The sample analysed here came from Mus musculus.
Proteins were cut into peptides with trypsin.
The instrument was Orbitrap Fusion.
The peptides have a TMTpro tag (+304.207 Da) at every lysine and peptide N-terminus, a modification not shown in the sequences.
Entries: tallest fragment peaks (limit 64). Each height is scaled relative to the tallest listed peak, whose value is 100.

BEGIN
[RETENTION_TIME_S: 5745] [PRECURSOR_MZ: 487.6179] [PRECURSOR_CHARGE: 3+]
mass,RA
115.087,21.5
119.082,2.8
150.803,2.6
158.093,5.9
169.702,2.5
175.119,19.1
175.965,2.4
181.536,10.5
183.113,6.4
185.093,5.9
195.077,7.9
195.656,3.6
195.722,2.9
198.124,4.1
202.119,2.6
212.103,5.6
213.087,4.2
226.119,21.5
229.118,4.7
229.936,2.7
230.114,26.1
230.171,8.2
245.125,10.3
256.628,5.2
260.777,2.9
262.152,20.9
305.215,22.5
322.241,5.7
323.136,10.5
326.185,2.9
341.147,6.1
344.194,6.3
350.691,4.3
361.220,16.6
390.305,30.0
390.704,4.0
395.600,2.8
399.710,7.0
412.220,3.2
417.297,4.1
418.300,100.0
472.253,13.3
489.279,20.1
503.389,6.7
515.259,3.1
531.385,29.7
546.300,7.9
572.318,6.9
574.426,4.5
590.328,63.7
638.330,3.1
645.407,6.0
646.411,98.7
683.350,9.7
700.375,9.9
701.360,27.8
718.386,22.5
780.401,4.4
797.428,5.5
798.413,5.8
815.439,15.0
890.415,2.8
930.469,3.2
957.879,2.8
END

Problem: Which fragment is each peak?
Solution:
  175.119 y1 +R
  262.152 y2 +S
  361.220 y3 +V
  489.279 y4 +Q
  590.328 y5 +T
  718.386 y6 +Q
  815.439 y7 +P
  930.469 y8 +D
  418.300 b1 +L
  531.385 b2 +I
  646.411 b3 +D
  158.093 y1-NH3
  245.125 y2-NH3
  344.194 y3-NH3
  472.253 y4-NH3
  572.318 y5-H2O
  700.375 y6-H2O
  701.360 y6-NH3
  350.691 y6-H2O++
  797.428 y7-H2O
  798.413 y7-NH3
  399.710 y7-NH3++
  390.305 a1
  503.389 a2
  185.093 internal DP-CO
  198.124 internal PQ-CO
  202.119 internal QT-CO
  212.103 internal QT-H2O
  213.087 internal DP
  226.119 internal PQ
  229.118 internal ID
  230.114 internal QT
  341.147 internal DPQ
  305.215 intact tag

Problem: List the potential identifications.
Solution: LIDPQTQVSR (prob. 0.99)

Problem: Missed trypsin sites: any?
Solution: Zero.

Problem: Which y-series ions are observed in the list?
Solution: y1, y2, y3, y4, y5, y6, y7 and y8.

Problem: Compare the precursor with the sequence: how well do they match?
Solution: Calc. m/z 487.6179, error 0.0 ppm.